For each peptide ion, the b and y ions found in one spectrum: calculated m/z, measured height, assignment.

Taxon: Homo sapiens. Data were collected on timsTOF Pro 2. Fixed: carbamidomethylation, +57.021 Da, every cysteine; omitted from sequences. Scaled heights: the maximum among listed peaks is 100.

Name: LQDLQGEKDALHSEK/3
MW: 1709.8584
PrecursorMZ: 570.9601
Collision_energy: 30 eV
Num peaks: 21
242.150 29 b2
342.687 20 y6²⁺
357.177 37 b3
363.187 31 y3
500.246 26 y4
514.256 22 b9²⁺
528.770 26 y9²⁺
557.280 54 y10²⁺
613.330 20 y5
621.310 22 y11²⁺
674.846 20 b12²⁺
677.852 25 y12²⁺
684.367 30 y6
735.365 100 y13²⁺
782.884 20 b14²⁺
799.394 87 y7
927.489 7 y8
1056.532 30 y9
1098.543 14 b10
1113.553 9 y10
1354.696 8 y12

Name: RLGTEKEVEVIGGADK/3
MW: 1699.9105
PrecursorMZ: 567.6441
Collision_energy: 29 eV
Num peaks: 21
333.177 53 y3
390.198 53 y4
407.725 59 b7²⁺
428.262 72 b4
444.245 91 y9²⁺
447.220 87 y5
457.259 83 b8²⁺
521.780 86 b9²⁺
557.304 65 b5
560.304 93 y6
571.314 94 b10²⁺
627.856 99 b11²⁺
656.367 63 b12²⁺
659.372 41 y7
685.399 75 b6
777.910 33 b15²⁺
788.415 100 y8
814.442 73 b7
887.483 38 y9
1016.526 55 y10
1042.553 15 b9

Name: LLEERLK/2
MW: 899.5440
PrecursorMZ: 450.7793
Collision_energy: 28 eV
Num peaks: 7
416.298 17 y3
485.261 10 b4
545.341 24 y4
641.362 18 b5
674.383 100 y5
754.446 11 b6
787.467 68 y6

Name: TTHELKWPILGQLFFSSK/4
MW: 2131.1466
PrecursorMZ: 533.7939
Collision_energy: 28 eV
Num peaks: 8
321.177 64 y3
468.245 100 y4
702.885 78 b12²⁺
710.383 44 b6
759.427 69 b13²⁺
896.462 34 b7
913.478 35 y8
1106.599 48 b9

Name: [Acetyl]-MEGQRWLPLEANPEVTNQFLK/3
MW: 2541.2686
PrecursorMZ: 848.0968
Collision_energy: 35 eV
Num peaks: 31
303.101 24 b2
407.265 26 y3
415.684 27 b6²⁺
472.226 16 b7²⁺
488.181 28 b4
520.753 33 b8²⁺
538.293 97 y9²⁺
577.295 28 b9²⁺
595.314 25 y10²⁺
641.816 25 b10²⁺
644.282 31 b5
649.367 21 y5
677.335 36 b11²⁺
734.356 13 b12²⁺
750.414 27 y6
782.882 27 b13²⁺
800.422 33 y14²⁺
830.361 17 b6
847.404 26 b14²⁺
849.483 31 y7
856.965 50 y15²⁺
943.445 100 b7
978.525 23 y8
1075.578 39 y9
1120.595 17 y19²⁺
1153.582 15 b9
1189.621 13 y10
1282.625 9 b10
1353.662 14 b11
1389.701 17 y12
1467.705 2 b12

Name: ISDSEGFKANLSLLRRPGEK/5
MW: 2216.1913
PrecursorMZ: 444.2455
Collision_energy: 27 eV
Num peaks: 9
528.320 86 y9²⁺
584.862 100 y10²⁺
641.883 62 y11²⁺
677.402 82 y12²⁺
741.449 41 y13²⁺
814.983 45 y14²⁺
843.494 59 y15²⁺
855.516 42 y7
908.015 33 y16²⁺

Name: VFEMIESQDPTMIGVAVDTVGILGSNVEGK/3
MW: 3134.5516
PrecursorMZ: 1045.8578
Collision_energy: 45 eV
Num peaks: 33
333.177 30 y3
376.187 36 b3
432.245 31 y4
487.269 28 y10²⁺
507.227 31 b4
546.288 35 y5
620.311 50 b5
633.320 31 y6
690.342 100 y7
694.375 32 y14²⁺
729.894 31 y15²⁺
749.354 44 b6
779.428 42 y16²⁺
803.426 69 y8
836.386 24 b7
916.510 36 y9
964.444 35 b8
973.531 70 y10
1029.051 46 y21²⁺
1072.600 21 y11
1079.471 29 b9
1086.564 23 y22²⁺
1173.647 19 y12
1194.110 23 y24²⁺
1277.572 20 b11
1288.674 26 y13
1387.743 15 y14
1408.612 19 b12
1445.215 33 y28²⁺
1521.696 8 b13
1578.718 3 b14
1614.870 30 y17
1677.786 35 b15

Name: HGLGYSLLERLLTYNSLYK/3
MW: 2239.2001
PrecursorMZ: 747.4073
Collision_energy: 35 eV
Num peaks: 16
310.176 59 y2
528.257 39 b5
615.289 48 b6
635.861 83 y10²⁺
676.888 100 b12²⁺
700.383 63 y11²⁺
727.412 45 b13²⁺
728.373 30 b7
787.398 34 y6
865.965 76 b15²⁺
909.481 98 b16²⁺
938.514 92 y15²⁺
966.023 90 b17²⁺
967.025 88 y16²⁺
1023.567 66 y17²⁺
1052.078 52 y18²⁺

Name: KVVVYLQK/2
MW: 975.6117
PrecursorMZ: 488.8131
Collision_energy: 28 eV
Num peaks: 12
228.171 32 b2
275.171 56 y2
327.239 84 b3
388.255 53 y3
426.307 60 b4
551.319 59 y4
589.371 29 b5
650.387 44 y5
702.455 25 b6
749.456 100 y6
830.513 32 b7
848.524 92 y7